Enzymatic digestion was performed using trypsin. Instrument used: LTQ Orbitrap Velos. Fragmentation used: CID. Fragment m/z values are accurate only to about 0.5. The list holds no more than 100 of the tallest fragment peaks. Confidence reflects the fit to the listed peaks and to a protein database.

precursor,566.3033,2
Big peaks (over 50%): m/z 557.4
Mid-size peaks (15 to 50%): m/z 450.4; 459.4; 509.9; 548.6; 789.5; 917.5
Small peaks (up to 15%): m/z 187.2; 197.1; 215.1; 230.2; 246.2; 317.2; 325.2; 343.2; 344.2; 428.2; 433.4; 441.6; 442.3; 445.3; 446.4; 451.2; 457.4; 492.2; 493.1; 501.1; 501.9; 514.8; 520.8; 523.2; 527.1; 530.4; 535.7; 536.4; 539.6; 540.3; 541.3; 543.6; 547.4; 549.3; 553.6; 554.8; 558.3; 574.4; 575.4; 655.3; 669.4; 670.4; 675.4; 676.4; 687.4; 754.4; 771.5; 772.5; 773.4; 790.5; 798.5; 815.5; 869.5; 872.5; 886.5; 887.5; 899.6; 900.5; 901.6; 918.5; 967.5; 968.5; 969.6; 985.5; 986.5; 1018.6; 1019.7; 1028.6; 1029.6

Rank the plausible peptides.
ITQNTEQAVK [0.99]

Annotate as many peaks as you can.
557.4 prec-H2O 2+ | 459.4 y8 2+ | 509.9 y9 2+ | 450.4 y8-H2O 2+ | 789.5 y7 | 917.5 y8 | 985.5 b9 | 675.4 y6 | 918.5 y8 13C | 900.5 y8-NH3 | 790.5 y7 13C | 986.5 b9 13C | 445.3 y4 | 574.4 y5 | 325.2 b3-H2O | 968.5 b9-NH3 | 1018.6 y9 | 215.1 b2 | 317.2 y3 | 967.5 b9-H2O | 540.3 b5-H2O | 772.5 y7-NH3 | 457.4 b4 | 676.4 y6 13C | 901.6 y8-NH3 13C | 886.5 b8 | 1019.7 y9 13C | 899.6 y8-H2O | 246.2 y2 | 771.5 y7-H2O | 815.5 b7 | 187.2 a2 | 687.4 b6 | 969.6 b9-NH3 13C | 669.4 b6-H2O | 773.4 y7-NH3 13C | 575.4 y5 13C | 887.5 b8 13C | 446.4 y4 13C

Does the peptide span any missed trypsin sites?
Count: 0.

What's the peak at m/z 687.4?
The identity of the m/z 687.4 peak is b6: the first 6 residues (ITQNTE), charge 1+.